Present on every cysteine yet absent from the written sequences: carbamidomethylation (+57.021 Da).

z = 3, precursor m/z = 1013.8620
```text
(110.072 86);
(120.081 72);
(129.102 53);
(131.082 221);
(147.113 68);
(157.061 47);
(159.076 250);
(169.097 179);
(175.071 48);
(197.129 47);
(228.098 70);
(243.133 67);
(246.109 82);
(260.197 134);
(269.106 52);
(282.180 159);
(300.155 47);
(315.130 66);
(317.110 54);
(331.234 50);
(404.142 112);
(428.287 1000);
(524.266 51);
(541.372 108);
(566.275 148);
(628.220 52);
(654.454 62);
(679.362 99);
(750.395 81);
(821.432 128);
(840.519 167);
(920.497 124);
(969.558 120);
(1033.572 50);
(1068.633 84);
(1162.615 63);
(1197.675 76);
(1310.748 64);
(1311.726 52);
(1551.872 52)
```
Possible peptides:
#1 SASSNDTFPTVMHIAAVLEVEGELLPALK [confident]
Modified residues: none
Molecular formula: C135H219N33O44S
Monoisotopic mass: 3038.5634 Da
Explained intensity: 85%
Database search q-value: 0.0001
Protein match: fumarate hydratase (tca-14, Q7S3Z6)
Species: Neurospora crassa
Observed mass: 3038.564 Da
Ion assignments:
147.113 y1
260.197 y2
331.234 y3
428.287 y4
541.372 y5
654.454 y6
840.519 y8
969.558 y9
1068.633 y10
1197.675 y11
1310.748 y12
159.076 b2
246.109 b3
129.102 y1-H2O
228.098 b3-H2O
315.130 b4-H2O
131.082 a2
157.061 int. SS-H2O
169.097 int. PA
175.071 int. SS
243.133 int. LE
269.106 int. MH
282.180 int. LPA
300.155 int. GEL
317.110 int. SND
404.142 int. SSND
566.275 int. PTVMH
679.362 int. PTVMHI
110.072 imm. H
120.081 imm. F

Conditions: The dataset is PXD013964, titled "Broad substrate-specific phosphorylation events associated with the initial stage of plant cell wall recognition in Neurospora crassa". Sample source (organism): Neurospora crassa. Recorded for this sample: strain: FGSC 2489; genotype: wild type; medium: Vogel's salts, pre-grown on 2% sucrose; treatment: glucomannodextrins; dose: 2 mM; time: 2 minute. Protease: trypsin. The mass spectrometer was Q Exactive.